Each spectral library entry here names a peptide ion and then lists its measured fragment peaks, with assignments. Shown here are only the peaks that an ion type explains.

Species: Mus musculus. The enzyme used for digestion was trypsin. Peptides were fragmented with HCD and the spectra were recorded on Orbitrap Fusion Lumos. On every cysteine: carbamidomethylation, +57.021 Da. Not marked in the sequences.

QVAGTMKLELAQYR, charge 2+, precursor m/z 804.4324
(795.921, 999) "parent-NH3²⁺",
(795.429, 615) "parent-H2O²⁺",
(892.490, 411) "y7",
(1380.726, 372) "y12",
(200.139, 228) "a2",
(1151.627, 212) "y9",
(779.410, 202) "y6",
(228.135, 158) "b2",
(1020.585, 143) "y8",
(440.213, 117) "b5-NH3",
(650.361, 114) "y5",
(740.398, 87) "y13²⁺",
(1252.677, 87) "y10",
(338.183, 80) "y2",
(242.187, 66) "internal-KL"
Confidence: very strong, 99%

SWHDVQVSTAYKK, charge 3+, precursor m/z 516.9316
(129.102, 999) "y1-H2O",
(697.390, 950) "y6",
(753.325, 644) "b6",
(625.273, 443) "b5",
(526.204, 435) "b4",
(796.456, 410) "y7",
(610.357, 398) "y5",
(147.113, 365) "y1",
(275.208, 306) "y2",
(638.340, 303) "y11²⁺",
(509.309, 275) "y4",
(136.075, 255) "imm. Y",
(349.197, 190) "y6²⁺",
(246.123, 186) "a2",
(377.174, 166) "b6²⁺",
(130.086, 148) "y1-NH3",
(852.409, 145) "b7",
(438.272, 130) "y3",
(411.178, 113) "b3",
(511.255, 101) "parent-NH3³⁺"
Confidence: very strong, 99%

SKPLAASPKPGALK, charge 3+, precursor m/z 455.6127
(129.102, 999) "y1-H2O",
(575.353, 697) "y12²⁺",
(939.561, 327) "y10",
(183.149, 319) "internal-PL-CO",
(211.144, 220) "internal-PL",
(485.308, 218) "y5",
(216.134, 197) "b2",
(710.456, 182) "y7",
(282.181, 153) "internal-PLA",
(470.285, 144) "y10²⁺",
(868.524, 136) "y9",
(797.486, 122) "y8",
(383.903, 120) "y12³⁺",
(147.113, 100) "y1",
(526.828, 91) "y11²⁺",
(198.124, 83) "b2-H2O",
(353.218, 81) "internal-PLAA",
(1052.657, 73) "y11",
(440.249, 69) "internal-PLAAS",
(226.155, 66) "internal-KP",
(566.350, 60) "y12-H2O²⁺",
(130.086, 46) "y1-NH3",
(564.352, 38) "internal-PKPGAL",
(199.108, 35) "b2-NH3",
(339.204, 29) "internal-PGAL",
(226.118, 29) "internal-PGA",
(157.097, 27) "b3²⁺",
(355.733, 25) "y7²⁺",
(434.764, 24) "y9²⁺",
(921.554, 23) "y10-H2O",
(260.198, 20) "y2",
(451.270, 20) "internal-PKPGA",
(461.279, 18) "y10-H2O²⁺",
(243.158, 18) "y5²⁺",
(313.186, 17) "b3",
(426.603, 15) "y13³⁺",
(399.245, 14) "y8²⁺",
(185.129, 12) "internal-LA",
(157.133, 11) "internal-LA-CO"
Confidence: very strong, 99%

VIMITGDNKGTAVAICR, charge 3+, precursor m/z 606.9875
(185.165, 999) "a2",
(803.900, 922) "y15²⁺",
(681.839, 682) "y13²⁺",
(213.159, 668) "b2",
(847.446, 476) "y8",
(738.888, 333) "y14²⁺ M+1",
(738.383, 321) "y14²⁺",
(631.322, 306) "y12²⁺",
(519.273, 268) "y4",
(175.119, 247) "y1",
(344.199, 222) "b3",
(689.376, 168) "y6",
(830.418, 159) "y8-NH3"
Confidence: very strong, 99%